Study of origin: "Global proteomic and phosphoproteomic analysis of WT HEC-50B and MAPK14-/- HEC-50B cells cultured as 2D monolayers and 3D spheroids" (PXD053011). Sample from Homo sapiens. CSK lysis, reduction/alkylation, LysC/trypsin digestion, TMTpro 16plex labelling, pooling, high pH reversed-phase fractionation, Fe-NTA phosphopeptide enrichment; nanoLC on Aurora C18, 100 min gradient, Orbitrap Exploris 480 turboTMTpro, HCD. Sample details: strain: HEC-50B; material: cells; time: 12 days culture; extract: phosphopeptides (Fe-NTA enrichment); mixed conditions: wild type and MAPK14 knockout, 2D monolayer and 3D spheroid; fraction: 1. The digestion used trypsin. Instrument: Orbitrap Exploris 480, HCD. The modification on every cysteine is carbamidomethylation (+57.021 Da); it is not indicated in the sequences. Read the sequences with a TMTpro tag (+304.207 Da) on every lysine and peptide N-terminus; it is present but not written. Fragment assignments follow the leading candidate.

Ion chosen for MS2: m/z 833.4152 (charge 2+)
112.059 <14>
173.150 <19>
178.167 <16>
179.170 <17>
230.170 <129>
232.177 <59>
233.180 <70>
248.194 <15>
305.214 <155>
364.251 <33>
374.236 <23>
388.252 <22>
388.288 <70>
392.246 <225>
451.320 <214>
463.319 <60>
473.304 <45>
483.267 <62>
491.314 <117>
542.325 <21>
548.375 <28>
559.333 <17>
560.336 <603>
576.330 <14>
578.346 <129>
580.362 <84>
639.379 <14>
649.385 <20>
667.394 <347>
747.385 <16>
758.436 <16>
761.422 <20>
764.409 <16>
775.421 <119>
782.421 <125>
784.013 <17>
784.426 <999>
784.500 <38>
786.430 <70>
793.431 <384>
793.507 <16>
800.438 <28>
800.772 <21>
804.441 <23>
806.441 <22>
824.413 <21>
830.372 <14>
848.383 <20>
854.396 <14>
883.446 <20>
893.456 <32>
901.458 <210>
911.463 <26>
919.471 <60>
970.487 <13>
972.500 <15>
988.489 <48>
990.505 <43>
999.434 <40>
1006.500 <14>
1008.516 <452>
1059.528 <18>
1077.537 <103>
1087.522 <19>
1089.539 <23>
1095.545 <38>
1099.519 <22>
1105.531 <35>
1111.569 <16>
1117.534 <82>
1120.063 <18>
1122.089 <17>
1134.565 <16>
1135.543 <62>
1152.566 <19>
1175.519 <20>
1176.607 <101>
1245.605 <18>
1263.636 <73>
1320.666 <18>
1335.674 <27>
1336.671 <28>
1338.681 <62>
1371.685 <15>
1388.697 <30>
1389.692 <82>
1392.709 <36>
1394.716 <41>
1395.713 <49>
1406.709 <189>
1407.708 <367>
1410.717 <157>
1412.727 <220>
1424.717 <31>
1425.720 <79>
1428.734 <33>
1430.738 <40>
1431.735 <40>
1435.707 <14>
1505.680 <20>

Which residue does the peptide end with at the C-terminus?
K, that is, lysine.

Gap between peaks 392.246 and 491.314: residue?
The interval measures 99.068 and matches valine (V), residue mass 99.068.

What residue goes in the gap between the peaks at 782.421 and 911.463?
For a gap of 129.042, the match is glutamate (E), with residue mass 129.043.

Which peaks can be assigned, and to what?
451.320 [y1], 580.362 [y2], 667.394 [y3], 782.421 [y4], 911.463 [y5], 1008.516 [y6], 1175.519 [y7], 392.246 [b1], 491.314 [b2], 999.434 [b6], 649.385 [y3-H2O], 764.409 [y4-H2O], 893.456 [y5-H2O], 990.505 [y6-H2O], 1077.537 [y7-H3PO4], 1176.607 [y8-H3PO4], 473.304 [b2-H2O], 560.336 [b3-H3PO4], 786.430 [b5-H3PO4], 901.458 [b6-H3PO4], 988.489 [b7-H3PO4], 1117.534 [b8-H3PO4], 364.251 [a1], 463.319 [a2], 784.426 [p-H3PO4^2], 824.413 [p-H2O^2], 305.214 [cleaved tag]

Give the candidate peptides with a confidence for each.
- SVS(ph)PEDSEK (0.99)